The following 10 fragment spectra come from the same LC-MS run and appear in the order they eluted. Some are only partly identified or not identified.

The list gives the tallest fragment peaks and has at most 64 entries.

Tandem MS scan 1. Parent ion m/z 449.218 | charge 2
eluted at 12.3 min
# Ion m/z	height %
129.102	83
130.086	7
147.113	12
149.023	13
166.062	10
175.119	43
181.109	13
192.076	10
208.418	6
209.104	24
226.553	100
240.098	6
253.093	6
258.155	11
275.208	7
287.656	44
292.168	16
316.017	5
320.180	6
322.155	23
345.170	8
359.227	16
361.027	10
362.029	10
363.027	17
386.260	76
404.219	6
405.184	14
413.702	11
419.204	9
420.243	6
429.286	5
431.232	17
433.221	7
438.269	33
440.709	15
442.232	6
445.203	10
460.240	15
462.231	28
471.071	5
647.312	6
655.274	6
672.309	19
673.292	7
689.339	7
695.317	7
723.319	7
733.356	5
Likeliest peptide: no reliable match

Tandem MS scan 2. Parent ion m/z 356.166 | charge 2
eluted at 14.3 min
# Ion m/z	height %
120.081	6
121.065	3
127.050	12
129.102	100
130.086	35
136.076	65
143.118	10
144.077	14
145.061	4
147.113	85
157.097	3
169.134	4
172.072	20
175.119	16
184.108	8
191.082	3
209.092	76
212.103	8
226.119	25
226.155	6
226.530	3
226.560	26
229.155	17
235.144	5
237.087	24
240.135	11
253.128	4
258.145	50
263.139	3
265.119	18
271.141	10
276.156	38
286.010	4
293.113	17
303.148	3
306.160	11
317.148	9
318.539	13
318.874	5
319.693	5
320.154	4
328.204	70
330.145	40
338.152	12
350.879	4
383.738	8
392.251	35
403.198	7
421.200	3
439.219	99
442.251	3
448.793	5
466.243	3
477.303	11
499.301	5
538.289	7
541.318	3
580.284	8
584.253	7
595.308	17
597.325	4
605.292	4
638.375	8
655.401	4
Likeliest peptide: not identified

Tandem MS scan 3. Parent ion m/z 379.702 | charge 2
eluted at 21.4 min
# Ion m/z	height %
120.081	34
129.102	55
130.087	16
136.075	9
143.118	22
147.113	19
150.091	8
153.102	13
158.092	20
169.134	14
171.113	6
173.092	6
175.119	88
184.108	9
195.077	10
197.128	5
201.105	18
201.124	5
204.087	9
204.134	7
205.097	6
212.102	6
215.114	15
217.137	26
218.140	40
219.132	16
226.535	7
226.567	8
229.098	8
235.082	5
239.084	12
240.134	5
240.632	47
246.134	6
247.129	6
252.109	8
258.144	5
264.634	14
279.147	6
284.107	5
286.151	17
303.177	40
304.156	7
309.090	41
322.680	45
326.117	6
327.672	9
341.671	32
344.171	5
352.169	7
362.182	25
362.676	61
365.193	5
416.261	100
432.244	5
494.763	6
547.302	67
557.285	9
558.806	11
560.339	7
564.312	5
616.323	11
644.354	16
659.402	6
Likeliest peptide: not identified

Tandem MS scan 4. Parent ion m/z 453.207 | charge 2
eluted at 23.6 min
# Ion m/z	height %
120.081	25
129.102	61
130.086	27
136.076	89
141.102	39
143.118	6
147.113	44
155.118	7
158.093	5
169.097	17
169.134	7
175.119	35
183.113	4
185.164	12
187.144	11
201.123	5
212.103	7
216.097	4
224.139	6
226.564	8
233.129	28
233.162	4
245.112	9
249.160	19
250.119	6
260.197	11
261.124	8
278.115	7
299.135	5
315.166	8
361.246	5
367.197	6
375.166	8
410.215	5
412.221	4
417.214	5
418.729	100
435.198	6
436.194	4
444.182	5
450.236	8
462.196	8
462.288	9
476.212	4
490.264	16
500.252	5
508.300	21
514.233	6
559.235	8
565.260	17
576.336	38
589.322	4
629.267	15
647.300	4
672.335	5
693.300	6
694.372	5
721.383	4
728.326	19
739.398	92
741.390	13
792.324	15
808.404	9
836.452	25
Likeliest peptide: LYDM[Oxidation]GYK
Reliability: high
Molecular formula: C41H60N8O13S | Intensity explained: 30% | Residues whose order the peaks leave open: Y2-D3, G5-Y6
Explained peaks:
136.08 → Y immonium
129.10 → y1-H2O+
147.11 → y1+
130.09 → y1-NH3+
728.33 → y6-CH4SO+
249.16 → a2+
565.26 → y5-CH4SO+
792.32 → y6+
450.24 → y4-CH4SO+
514.23 → y4+
367.20 → y3+

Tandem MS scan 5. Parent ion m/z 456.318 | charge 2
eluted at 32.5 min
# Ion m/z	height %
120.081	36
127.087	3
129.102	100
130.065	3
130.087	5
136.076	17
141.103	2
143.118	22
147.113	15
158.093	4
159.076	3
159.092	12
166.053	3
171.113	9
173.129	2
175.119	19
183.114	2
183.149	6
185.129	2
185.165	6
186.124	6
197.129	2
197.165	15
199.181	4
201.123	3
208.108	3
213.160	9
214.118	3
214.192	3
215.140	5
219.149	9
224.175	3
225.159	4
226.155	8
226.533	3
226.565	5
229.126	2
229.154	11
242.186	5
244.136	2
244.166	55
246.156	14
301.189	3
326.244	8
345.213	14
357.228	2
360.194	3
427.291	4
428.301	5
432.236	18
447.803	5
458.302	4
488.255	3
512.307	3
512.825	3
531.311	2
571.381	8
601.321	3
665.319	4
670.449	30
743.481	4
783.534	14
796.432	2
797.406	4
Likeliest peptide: KIVLITPK
Reliability: very high
Molecular formula: C44H82N10O10 | Intensity explained: 47% | Residues whose order the peaks leave open: none
Explained peaks:
129.10 → y1-H2O+
244.17 → y2+
670.45 → y6+
147.11 → y1+
345.21 → y3+
783.53 → y7+
226.16 → y2-H2O+
571.38 → y5+
326.24 → internal IVL
130.09 → y1-NH3+
242.19 → b2+
447.80 → precursor-NH3++
225.16 → b2-NH3+
427.29 → internal VLIT
224.18 → b2-H2O+
214.19 → a2+

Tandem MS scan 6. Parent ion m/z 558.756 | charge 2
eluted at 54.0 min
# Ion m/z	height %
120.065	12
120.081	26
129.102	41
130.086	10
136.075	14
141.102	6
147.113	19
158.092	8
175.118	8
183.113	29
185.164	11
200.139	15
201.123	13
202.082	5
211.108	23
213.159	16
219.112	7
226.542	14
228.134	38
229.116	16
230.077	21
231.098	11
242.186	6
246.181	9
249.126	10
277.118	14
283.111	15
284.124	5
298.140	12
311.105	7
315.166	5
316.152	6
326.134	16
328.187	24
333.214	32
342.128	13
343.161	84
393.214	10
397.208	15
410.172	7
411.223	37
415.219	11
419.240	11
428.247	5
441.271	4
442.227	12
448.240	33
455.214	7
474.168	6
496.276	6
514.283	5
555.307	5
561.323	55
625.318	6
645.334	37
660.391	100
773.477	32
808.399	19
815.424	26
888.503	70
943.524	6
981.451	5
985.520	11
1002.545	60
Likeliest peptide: no peptide assigned
A peptide near this m/z would explain some peaks: INDIVIDSVK [z=2] - y1+ 147.11, b2+ 228.13, y2+ 246.18, y3+ 333.21, b3+ 343.16, y4+ 448.24, y5+ 561.32, y6+ 660.39, y7+ 773.48, y8+ 888.50, y9+ 1002.55

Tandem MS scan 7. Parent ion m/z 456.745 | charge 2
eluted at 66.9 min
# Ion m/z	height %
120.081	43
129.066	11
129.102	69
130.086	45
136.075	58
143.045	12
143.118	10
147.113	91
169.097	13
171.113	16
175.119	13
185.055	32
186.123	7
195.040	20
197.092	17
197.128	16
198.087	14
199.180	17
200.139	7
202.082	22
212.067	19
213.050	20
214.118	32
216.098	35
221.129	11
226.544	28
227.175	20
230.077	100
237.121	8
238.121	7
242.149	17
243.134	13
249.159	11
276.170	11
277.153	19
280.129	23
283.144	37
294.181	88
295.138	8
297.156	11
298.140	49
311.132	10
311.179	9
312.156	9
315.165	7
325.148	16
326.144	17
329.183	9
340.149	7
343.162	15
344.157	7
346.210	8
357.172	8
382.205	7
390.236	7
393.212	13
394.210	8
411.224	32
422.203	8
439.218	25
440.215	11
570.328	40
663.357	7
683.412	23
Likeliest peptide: DNLLYFK
Reliability: very low
Explained peaks:
230.08 → b2+
147.11 → y1+
294.18 → y2+
129.10 → y1-H2O+
136.08 → Y immonium
130.09 → y1-NH3+
120.08 → F immonium
570.33 → y4+
439.22 → b4-NH3+
683.41 → y5+
202.08 → a2+
227.18 → internal LL
213.05 → b2-NH3+
212.07 → b2-H2O+
277.15 → y2-NH3+
199.18 → internal LL-CO
325.15 → b3-H2O+
343.16 → b3+
276.17 → y2-H2O+
440.22 → y3-NH3+
315.17 → a3+
390.24 → internal LLY

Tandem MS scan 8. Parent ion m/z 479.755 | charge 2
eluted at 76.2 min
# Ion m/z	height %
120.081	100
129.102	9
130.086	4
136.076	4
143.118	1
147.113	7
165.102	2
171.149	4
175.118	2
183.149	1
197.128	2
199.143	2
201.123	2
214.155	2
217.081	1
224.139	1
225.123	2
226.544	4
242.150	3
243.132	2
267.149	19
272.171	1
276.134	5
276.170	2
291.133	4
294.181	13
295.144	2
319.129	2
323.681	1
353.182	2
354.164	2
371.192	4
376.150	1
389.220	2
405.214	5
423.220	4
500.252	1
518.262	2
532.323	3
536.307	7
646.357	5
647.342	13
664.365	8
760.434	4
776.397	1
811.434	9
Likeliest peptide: FFQLEFK
Reliability: very high
Molecular formula: C49H67N9O11 | Intensity explained: 84% | Residues whose order the peaks leave open: none
Explained peaks:
120.08 → F immonium
267.15 → a2+
294.18 → y2+
647.34 → y5-NH3+
129.10 → y1-H2O+
811.43 → y6+
664.37 → y5+
147.11 → y1+
536.31 → y4+
276.13 → internal FQ
405.21 → y3-H2O+
646.36 → y5-H2O+
423.22 → y3+
371.19 → internal QLE
130.09 → y1-NH3+
242.15 → internal QL
295.14 → b2+
518.26 → internal FQLE
243.13 → internal LE
353.18 → internal QLE-H2O
276.17 → y2-H2O+
389.22 → internal FQL
214.16 → internal QL-CO
225.12 → internal LE-H2O
323.68 → y5-H2O++

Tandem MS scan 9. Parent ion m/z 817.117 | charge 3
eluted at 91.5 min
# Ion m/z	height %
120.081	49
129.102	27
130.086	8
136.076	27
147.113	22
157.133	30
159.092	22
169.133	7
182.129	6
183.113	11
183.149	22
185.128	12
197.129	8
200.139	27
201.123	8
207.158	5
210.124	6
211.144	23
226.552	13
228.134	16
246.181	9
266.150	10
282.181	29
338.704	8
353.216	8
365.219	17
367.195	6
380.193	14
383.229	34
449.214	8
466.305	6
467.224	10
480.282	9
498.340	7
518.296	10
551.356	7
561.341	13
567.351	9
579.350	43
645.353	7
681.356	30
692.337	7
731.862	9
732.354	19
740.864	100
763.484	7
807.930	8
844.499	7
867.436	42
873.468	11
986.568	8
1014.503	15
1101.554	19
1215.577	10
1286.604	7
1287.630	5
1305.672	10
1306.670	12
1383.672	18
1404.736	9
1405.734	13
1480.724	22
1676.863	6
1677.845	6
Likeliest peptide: unidentified

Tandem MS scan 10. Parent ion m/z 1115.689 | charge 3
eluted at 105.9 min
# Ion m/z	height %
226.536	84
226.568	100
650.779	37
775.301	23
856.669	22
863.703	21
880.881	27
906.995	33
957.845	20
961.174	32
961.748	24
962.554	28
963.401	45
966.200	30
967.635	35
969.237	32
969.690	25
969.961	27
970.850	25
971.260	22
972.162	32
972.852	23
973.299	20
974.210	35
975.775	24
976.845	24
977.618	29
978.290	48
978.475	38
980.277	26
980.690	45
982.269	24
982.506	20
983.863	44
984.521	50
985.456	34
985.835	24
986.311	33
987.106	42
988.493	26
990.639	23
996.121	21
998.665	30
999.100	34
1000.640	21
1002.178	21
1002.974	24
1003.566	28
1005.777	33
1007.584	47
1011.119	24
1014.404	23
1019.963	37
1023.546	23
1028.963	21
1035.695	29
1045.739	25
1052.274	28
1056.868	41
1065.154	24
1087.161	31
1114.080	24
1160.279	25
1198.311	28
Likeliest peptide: unidentified

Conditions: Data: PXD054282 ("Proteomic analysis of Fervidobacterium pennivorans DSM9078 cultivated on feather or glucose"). The sample under study is from Fervidobacterium pennivorans DSM 9078. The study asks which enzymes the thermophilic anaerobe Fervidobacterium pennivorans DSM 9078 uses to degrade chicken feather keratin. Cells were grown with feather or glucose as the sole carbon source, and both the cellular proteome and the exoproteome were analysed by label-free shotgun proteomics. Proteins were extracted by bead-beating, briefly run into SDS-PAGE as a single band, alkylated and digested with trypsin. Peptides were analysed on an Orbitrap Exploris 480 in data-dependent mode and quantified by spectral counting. For digestion, trypsin was used. Instrument | Orbitrap Exploris 480.